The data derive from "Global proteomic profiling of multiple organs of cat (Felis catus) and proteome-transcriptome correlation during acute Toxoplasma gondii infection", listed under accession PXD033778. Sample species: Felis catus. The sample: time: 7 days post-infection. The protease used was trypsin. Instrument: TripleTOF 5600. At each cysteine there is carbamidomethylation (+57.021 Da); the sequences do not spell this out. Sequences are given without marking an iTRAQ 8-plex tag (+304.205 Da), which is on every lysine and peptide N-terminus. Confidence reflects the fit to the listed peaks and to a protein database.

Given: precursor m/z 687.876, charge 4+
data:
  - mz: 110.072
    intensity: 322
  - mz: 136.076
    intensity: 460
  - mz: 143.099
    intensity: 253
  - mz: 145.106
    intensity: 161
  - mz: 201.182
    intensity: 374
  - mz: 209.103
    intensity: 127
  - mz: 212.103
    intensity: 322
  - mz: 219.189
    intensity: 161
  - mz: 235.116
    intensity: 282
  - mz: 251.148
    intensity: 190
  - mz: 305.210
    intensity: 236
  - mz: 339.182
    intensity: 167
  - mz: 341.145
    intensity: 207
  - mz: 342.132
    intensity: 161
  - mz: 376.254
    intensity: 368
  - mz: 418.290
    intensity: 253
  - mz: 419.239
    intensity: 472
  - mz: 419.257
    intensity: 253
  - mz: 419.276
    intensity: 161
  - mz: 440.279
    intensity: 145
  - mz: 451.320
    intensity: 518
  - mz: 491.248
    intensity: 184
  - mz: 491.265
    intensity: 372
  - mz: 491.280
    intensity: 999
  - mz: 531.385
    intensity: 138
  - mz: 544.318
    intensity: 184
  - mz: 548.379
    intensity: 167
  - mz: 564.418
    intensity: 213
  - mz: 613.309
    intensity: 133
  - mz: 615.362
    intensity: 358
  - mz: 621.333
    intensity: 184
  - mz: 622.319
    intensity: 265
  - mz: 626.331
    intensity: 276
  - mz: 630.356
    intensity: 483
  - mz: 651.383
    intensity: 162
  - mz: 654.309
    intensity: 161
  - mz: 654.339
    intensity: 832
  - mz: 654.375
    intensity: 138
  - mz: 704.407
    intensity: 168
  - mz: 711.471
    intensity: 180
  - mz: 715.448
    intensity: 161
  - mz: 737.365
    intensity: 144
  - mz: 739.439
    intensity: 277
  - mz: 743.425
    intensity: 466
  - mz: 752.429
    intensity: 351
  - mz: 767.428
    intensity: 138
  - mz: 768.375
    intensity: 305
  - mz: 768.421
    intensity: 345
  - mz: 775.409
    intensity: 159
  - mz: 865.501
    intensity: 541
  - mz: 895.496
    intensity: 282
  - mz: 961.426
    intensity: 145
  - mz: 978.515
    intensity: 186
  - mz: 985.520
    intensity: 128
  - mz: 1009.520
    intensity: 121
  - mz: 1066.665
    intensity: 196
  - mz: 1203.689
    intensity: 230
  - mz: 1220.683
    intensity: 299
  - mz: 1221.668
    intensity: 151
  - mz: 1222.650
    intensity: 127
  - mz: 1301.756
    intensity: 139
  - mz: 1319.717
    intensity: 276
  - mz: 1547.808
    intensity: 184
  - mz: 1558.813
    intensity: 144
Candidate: ADYLQNYEFPHLQNFIK
Match confidence: 90%
Other possibilities: n/a
Formula: C115[13C]14H190N30[15N]2O34
Matched intensity: 26%
Cleavages seen: 9 of 16
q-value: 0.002
Protein: bis(5'-adenosyl)-triphosphatase (ENPP4, A0ABI7XPS6)
Location: 38-54
Stretches of unproven order: Y7-H11, L12-N14, F15-I16
Peak labels: 110.072 Imm-H; 136.076 Imm-Y; 376.254 b_1; 451.320 y_1; 491.280 b_2; 654.339 b_3; 711.471 y_3; 767.428 b_4; 895.496 b_5; 1009.520 b_6; 1066.665 y_6